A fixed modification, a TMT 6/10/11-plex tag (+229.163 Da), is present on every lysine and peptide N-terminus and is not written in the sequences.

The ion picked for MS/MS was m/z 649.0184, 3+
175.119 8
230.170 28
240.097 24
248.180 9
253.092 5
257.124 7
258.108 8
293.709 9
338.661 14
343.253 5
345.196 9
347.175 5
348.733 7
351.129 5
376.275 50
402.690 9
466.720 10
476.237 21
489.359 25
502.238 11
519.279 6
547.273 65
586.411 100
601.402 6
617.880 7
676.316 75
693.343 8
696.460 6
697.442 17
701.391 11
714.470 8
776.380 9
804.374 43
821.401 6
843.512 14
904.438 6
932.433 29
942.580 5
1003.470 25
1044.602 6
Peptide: DMAEQQAVEQPLK
Chance of being right: 99%
Could also be: none
Modifications: only the fixed ones; Formula: C78[13C]8H143N19[15N]2O27S; Calculated monoisotopic mass: 1944.0392 Da; Precursor mass error: -3.0 ppm; Bonds covered: 12 of 12; Residues the ladder does not order: none
Fragment ions: 586.41: y3+ | 676.32: b4+ | 547.27: b3+ | 376.28: y1+ | 804.37: b5+ | 932.43: b6+ | 230.17: intact tag | 489.36: y2+ | 1003.47: b7+ | 240.10: internal EQ-H2O | 476.24: b2+ | 697.44: y4-NH3+ | 843.51: y5+ | 345.20: b1+ | 776.38: a5+ | 293.71: y3++ | 258.11: internal EQ | 714.47: y4+ | 257.12: internal QQ | 904.44: a6+ | 519.28: a3+ | 696.46: y4-H2O+ | 942.58: y6+

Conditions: This sample is of Drosophila melanogaster origin. Recorded for this sample: run type: fraction series; strain: w1118; material: thorax (skeletal muscle), male; mixed conditions: age 1 week and 8 weeks; fraction: 2. Cleavage enzyme: trypsin. Fragmentation: HCD; instrument: Orbitrap Fusion.